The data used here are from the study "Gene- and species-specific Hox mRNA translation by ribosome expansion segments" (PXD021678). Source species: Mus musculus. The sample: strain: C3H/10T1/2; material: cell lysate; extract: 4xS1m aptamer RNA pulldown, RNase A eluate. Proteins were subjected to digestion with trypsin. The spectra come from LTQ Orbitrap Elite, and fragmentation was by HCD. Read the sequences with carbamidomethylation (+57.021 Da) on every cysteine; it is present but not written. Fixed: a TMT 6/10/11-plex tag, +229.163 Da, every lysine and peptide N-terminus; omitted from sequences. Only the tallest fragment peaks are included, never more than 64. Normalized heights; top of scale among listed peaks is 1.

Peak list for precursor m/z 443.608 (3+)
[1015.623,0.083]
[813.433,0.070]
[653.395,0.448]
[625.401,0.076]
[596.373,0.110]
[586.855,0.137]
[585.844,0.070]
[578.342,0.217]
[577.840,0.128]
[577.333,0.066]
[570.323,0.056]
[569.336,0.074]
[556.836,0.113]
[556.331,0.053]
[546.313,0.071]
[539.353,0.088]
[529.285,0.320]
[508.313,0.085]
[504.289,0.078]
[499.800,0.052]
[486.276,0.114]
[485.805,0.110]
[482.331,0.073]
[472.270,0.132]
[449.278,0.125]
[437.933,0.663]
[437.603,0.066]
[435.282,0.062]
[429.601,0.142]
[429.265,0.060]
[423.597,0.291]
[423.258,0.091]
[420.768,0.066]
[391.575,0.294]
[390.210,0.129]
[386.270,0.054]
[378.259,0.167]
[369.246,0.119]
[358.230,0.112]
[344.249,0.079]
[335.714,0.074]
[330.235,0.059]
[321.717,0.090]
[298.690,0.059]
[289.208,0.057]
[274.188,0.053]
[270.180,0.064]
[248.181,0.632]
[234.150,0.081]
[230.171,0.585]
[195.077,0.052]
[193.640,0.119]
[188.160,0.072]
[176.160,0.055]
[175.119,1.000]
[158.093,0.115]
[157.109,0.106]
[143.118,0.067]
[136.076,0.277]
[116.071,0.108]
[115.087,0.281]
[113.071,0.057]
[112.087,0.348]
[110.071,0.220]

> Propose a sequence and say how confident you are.
RLGGGLGGTRR [very strong]

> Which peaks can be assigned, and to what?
{"y_1+": 175.119, "y_5+": 546.313, "b_1+": 386.270, "b_1++": 193.640, "b_5++": 335.714, "b_7++": 420.768, "b_8++": 449.278, "b_9++": 499.800, "y_1-H2O+": 157.109, "y_1-NH3+": 158.093, "y_5-NH3+": 529.285, "y_9-NH3+": 813.433, "b_2-NH3+": 482.331, "b_3-NH3+": 539.353, "b_3-NH3++": 270.180, "b_4-NH3+": 596.373, "b_4-NH3++": 298.690, "b_5-NH3+": 653.395, "b_10-NH3++": 569.336, "precursor-H2O+++": 437.603, "precursor-NH3+++": 437.933, "immonium R-NH3": 112.087, "intact tag": 230.171}

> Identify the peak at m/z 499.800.
The peak at m/z 499.800 is b_9++: the first 9 residues (RLGGGLGGT), charge 2+.